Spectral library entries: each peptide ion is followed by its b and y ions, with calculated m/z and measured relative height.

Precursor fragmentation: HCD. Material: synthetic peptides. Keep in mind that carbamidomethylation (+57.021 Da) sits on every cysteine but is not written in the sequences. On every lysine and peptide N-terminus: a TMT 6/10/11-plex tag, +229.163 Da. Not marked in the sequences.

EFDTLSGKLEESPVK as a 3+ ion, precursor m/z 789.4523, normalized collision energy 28
• 359.21 : 320 (b1)
• 376.28 : 370 (y1)
• 475.34 : 40 (y2)
• 506.28 : 80 (b2)
• 572.40 : 470 (y3)
• 621.31 : 710 (b3)
• 659.43 : 380 (y4)
• 668.88 : 380 (b8 2+)
• 694.43 : 60 (y8 2+)
• 722.36 : 60 (b4)
• 722.94 : 200 (y9 2+)
• 725.42 : 380 (b9 2+)
• 766.46 : 330 (y10 2+)
• 823.00 : 120 (y11 2+)
• 835.44 : 100 (b5)
• 854.46 : 620 (b11 2+)
• 873.52 : 1000 (y12 2+)
• 897.98 : 450 (b12 2+)
• 917.51 : 140 (y6)
• 922.47 : 40 (b6)
• 931.04 : 140 (y13 2+)
• 996.04 : 110 (b14 2+)
• 1004.57 : 270 (y14 2+)
• 1030.60 : 90 (y7)

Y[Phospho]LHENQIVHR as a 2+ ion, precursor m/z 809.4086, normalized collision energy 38
• 175.12 : 1000 (y1)
• 312.18 : 310 (y2)
• 411.25 : 200 (y3)
• 473.20 : 570 (b1)
• 483.72 : 160 (b5 2+)
• 516.77 : 30 (y8 2+)
• 524.33 : 130 (y4)
• 547.75 : 390 (b6 2+)
• 586.28 : 200 (b2)
• 604.29 : 150 (b7 2+)
• 652.39 : 140 (y5)
• 653.82 : 40 (b8 2+)
• 722.35 : 100 (b9 2+)
• 723.34 : 280 (b3)
• 766.43 : 370 (y6)
• 852.39 : 160 (b4)
• 895.47 : 230 (y7)
• 966.43 : 130 (b5)
• 1032.53 : 310 (y8)
• 1094.49 : 180 (b6)
• 1145.62 : 230 (y9)
• 1207.57 : 160 (b7)
• 1306.64 : 130 (b8)

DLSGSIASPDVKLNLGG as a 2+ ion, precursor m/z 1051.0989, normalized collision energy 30
• 246.14 : 10 (y3)
• 345.20 : 670 (b1)
• 360.19 : 10 (y4)
• 458.28 : 450 (b2)
• 545.31 : 350 (b3)
• 571.34 : 20 (y9 2+)
• 602.33 : 190 (b4)
• 689.37 : 540 (b5)
• 802.45 : 530 (b6)
• 814.97 : 900 (b12 2+)
• 830.53 : 300 (y6)
• 871.51 : 620 (b13 2+)
• 873.49 : 670 (b7)
• 928.53 : 1000 (b14 2+)
• 929.60 : 610 (y7)
• 960.52 : 650 (b8)
• 985.07 : 840 (b15 2+)
• 1013.58 : 360 (b16 2+)
• 1044.63 : 50 (y8)
• 1141.68 : 610 (y9)
• 1172.60 : 440 (b10)
• 1228.71 : 330 (y10)
• 1271.67 : 90 (b11)
• 1299.75 : 330 (y11)
• 1412.83 : 90 (y12)
• 1499.86 : 60 (y13)
• 1556.88 : 90 (y14)
• 1628.93 : 20 (b12)
• 1643.92 : 90 (y15)
• 1757.00 : 60 (y16)

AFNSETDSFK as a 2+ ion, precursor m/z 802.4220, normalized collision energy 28
• 301.21 : 360 (b1)
• 376.28 : 240 (y1)
• 448.28 : 200 (b2)
• 523.34 : 100 (y2)
• 562.32 : 190 (b3)
• 610.38 : 1000 (y3)
• 649.35 : 70 (b4)
• 652.32 : 30 (y9 2+)
• 725.40 : 100 (y4)
• 778.39 : 230 (b5)
• 826.45 : 240 (y5)
• 879.44 : 60 (b6)
• 955.49 : 80 (y6)
• 994.47 : 750 (b7)
• 1042.53 : 130 (y7)
• 1081.50 : 50 (b8)
• 1156.57 : 110 (y8)
• 1228.57 : 70 (b9)
• 1303.64 : 180 (y9)

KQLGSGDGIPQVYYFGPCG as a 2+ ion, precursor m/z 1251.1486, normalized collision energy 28
• 236.07 : 110 (y2)
• 333.12 : 820 (y3)
• 390.14 : 620 (y4)
• 537.21 : 490 (y5)
• 587.43 : 60 (b1)
• 657.89 : 180 (b9 2+)
• 700.28 : 320 (y6)
• 706.42 : 20 (b10 2+)
• 715.49 : 50 (b2)
• 770.45 : 240 (b11 2+)
• 819.98 : 490 (b12 2+)
• 828.57 : 80 (b3)
• 863.34 : 220 (y7)
• 885.59 : 40 (b4)
• 901.51 : 570 (b13 2+)
• 962.41 : 40 (y8)
• 972.62 : 50 (b5)
• 983.05 : 560 (b14 2+)
• 1029.65 : 20 (b6)
• 1056.58 : 470 (b15 2+)
• 1085.09 : 300 (b16 2+)
• 1133.62 : 10 (b17 2+)
• 1144.67 : 360 (b7)
• 1187.52 : 500 (y10)
• 1201.69 : 80 (b8)
• 1213.63 : 50 (b18 2+)
• 1314.78 : 1000 (b9)
• 1357.62 : 40 (y12)
• 1539.89 : 60 (b11)
• 1638.96 : 90 (b12)
• 1802.02 : 60 (b13)
• 1965.08 : 30 (b14)

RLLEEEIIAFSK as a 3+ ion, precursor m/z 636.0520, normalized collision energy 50
• 193.64 : 290 (b1 2+)
• 250.18 : 100 (b2 2+)
• 306.72 : 110 (b3 2+)
• 371.24 : 530 (b4 2+)
• 376.28 : 760 (y1)
• 386.27 : 300 (b1)
• 435.77 : 670 (b5 2+)
• 463.31 : 1000 (y2)
• 499.36 : 100 (b2)
• 500.29 : 750 (b6 2+)
• 556.83 : 40 (b7 2+)
• 610.38 : 410 (y3)
• 612.44 : 110 (b3)
• 681.41 : 400 (y4)
• 741.48 : 410 (b4)
• 794.50 : 70 (y5)
• 870.52 : 610 (b5)
• 999.57 : 710 (b6)
• 1112.65 : 70 (b7)

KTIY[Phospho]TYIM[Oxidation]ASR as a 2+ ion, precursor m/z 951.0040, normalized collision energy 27
• 175.12 : 490 (y1)
• 262.15 : 280 (y2)
• 333.19 : 400 (y3)
• 480.22 : 360 (y4)
• 587.43 : 1000 (b1)
• 593.31 : 100 (y5)
• 654.85 : 70 (b6 2+)
• 711.40 : 100 (b7 2+)
• 784.91 : 70 (b8 2+)
• 820.43 : 130 (b9 2+)
• 863.95 : 190 (b10 2+)
• 1044.59 : 60 (b4)
• 1100.45 : 60 (y8)
• 1213.53 : 50 (y9)
• 1308.70 : 40 (b6)
• 1314.58 : 150 (y10)
• 1421.78 : 110 (b7)

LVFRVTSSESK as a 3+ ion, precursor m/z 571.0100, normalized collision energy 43
• 232.16 : 20 (y2 2+)
• 343.25 : 770 (b1)
• 373.25 : 330 (b4 2+)
• 376.28 : 500 (y1)
• 422.78 : 20 (b5 2+)
• 442.32 : 1000 (b2)
• 463.31 : 800 (y2)
• 473.31 : 40 (b6 2+)
• 516.82 : 30 (b7 2+)
• 560.34 : 40 (b8 2+)
• 561.82 : 30 (y8 2+)
• 589.39 : 310 (b3)
• 592.35 : 260 (y3)
• 624.86 : 110 (b9 2+)
• 635.35 : 60 (y9 2+)
• 668.38 : 70 (b10 2+)
• 679.38 : 330 (y4)
• 684.89 : 120 (y10 2+)
• 745.49 : 20 (b4)
• 766.41 : 350 (y5)
• 867.46 : 240 (y6)
• 966.53 : 120 (y7)
• 1248.71 : 20 (b9)
• 1335.75 : 20 (b10)

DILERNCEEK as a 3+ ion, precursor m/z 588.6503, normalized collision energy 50
• 345.20 : 1000 (b1)
• 376.28 : 470 (y1)
• 458.28 : 540 (b2)
• 505.32 : 200 (y2)
• 571.37 : 370 (b3)
• 634.36 : 60 (y3)
• 700.41 : 130 (b4)
• 908.43 : 40 (y5)